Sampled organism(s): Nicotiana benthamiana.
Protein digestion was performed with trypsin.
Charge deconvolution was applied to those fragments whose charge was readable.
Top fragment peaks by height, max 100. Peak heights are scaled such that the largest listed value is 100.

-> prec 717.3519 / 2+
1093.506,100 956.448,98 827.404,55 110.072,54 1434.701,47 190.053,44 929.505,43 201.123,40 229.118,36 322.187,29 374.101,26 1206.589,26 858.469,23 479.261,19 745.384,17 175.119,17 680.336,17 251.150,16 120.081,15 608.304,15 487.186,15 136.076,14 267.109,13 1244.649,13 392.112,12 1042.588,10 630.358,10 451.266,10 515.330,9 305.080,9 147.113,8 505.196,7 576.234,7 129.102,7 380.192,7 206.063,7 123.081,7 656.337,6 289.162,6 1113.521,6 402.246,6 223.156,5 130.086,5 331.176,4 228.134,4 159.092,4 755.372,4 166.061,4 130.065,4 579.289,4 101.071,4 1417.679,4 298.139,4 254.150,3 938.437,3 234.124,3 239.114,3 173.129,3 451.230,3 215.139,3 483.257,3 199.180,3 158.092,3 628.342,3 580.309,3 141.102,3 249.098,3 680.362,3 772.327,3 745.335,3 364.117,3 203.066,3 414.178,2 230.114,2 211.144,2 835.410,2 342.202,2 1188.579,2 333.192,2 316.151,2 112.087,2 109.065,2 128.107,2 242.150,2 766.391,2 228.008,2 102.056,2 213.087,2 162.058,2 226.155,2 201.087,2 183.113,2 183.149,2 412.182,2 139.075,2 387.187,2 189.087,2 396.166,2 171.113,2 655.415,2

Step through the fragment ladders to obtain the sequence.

With a charge of 2+, the precursor at m/z 717.3519 amounts to 1432.689 Da as a neutral molecule.

y series, read from the C-terminus, starting from water plus a proton (19.018):
y1 175.119: +156.101 = R
y2 289.162: +114.043 = N
y3 402.246: +113.084 = L/I
y4 515.330: +113.084 = L/I
y5 630.358: +115.028 = D
y6 745.384: +115.026 = D
y7 858.469: +113.085 = L/I
y8 929.505: +71.036 = A
y9 1042.588: +113.083 = L/I
y11 1244.649: +202.061 = tentatively A + M, or D + S, order unknown
Difference between MH+ and the last y ion: 189.05 = M(+15.99) with the terminal +42.01

In the b series, reading runs from the N-terminus and begins at a proton (1.007):
b1 190.053: +189.046 = M(+15.99) with the terminal +42.01
b2 305.080: +115.027 = D
b3 392.112: +87.032 = S
b4 505.196: +113.084 = L/I
b5 576.234: +71.038 = A

Matched to [+42.0106]-M[+15.9949]DSLALDDIINR, 1432.687 Da calc. The masses do not tell L from I, so that choice is not read from the ladders.

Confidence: confident
Fragment ions: 112.087 (immonium R-NH3), 158.092 (y1-NH3), 162.058 (a1), 175.119 (y1), 190.053 (b1), 289.162 (y2), 298.139 (internal DSL-H2O), 305.080 (b2), 316.151 (internal DSL), 342.202 (internal DII), 364.117 (a3), 374.101 (b3-H2O), 387.187 (internal DSLA), 392.112 (b3), 402.246 (y3), 487.186 (b4-H2O), 505.196 (b4), 515.330 (y4), 576.234 (b5), 630.358 (y5), 745.384 (y6), 858.469 (y7), 929.505 (y8), 1042.588 (y9), 1244.649 (y11)